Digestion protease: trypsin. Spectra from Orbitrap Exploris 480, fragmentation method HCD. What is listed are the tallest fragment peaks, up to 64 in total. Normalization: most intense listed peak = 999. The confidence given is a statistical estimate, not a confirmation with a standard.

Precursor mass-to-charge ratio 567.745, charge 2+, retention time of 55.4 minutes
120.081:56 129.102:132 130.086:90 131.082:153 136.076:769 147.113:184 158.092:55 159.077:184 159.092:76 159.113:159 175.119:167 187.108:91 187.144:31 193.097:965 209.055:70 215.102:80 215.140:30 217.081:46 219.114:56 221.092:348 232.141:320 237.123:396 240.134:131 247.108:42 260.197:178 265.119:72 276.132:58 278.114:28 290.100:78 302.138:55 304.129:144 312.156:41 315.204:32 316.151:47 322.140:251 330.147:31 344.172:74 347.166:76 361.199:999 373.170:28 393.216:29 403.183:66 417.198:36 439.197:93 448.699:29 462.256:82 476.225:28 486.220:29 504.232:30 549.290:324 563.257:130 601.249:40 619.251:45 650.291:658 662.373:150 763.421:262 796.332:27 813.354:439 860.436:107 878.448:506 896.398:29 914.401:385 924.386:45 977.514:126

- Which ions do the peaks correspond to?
  y1 (175.12), y2 (361.20), y3 (476.23), y4 (563.26), y5 (650.29), y6 (813.35), y7 (914.40), b2 (221.09), b3 (322.14), y1-17 (158.09), y2-17 (344.17), y6-17 (796.33), y7-18 (896.40), y7-18^2 (448.70), b3-18 (304.13), a2 (193.10), int(YT-28) (237.12), int(YT-18) (247.11), int(YT) (265.12), int(SSD) (290.10), Imm-Y (136.08), Imm-W (159.09)

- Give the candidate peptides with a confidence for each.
  GYTYSSDWR, confident, 99%

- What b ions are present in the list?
  b2 and b3.